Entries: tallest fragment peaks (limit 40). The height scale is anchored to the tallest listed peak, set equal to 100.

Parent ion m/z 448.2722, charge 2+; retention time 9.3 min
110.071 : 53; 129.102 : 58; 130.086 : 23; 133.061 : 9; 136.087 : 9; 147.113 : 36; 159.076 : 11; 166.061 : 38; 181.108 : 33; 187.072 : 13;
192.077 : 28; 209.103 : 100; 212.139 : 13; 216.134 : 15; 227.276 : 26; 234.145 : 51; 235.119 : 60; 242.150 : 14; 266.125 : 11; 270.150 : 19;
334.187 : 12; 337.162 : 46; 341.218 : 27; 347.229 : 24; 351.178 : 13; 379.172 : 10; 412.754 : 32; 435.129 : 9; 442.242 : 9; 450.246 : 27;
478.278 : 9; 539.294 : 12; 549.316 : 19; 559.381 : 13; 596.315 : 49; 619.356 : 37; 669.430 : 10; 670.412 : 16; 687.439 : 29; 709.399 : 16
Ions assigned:
110.071 → imm H
129.102 → y1-18
130.086 → y1-17
147.113 → y1
181.108 → a2
209.103 → b2
216.134 → y2-18
234.145 → y2
242.150 → internal QL
266.125 → internal HQ
337.162 → b3
341.218 → internal QLV
347.229 → y3
412.754 → y7^2
450.246 → b4
478.278 → internal HQLV
549.316 → b5
559.381 → y5
669.430 → y6-18
670.412 → y6-17
687.439 → y6
Plausible peptides:
* AHQLVLSK [0.99]
Molecular formula: C40H70N12O11; Precursor mass error: +1.3 ppm; Intensity explained: 62%; Peptide ends: one end was not made by the enzyme; Residues the ladder does not order: none

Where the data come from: The digestion used trypsin. Fragmentation | HCD.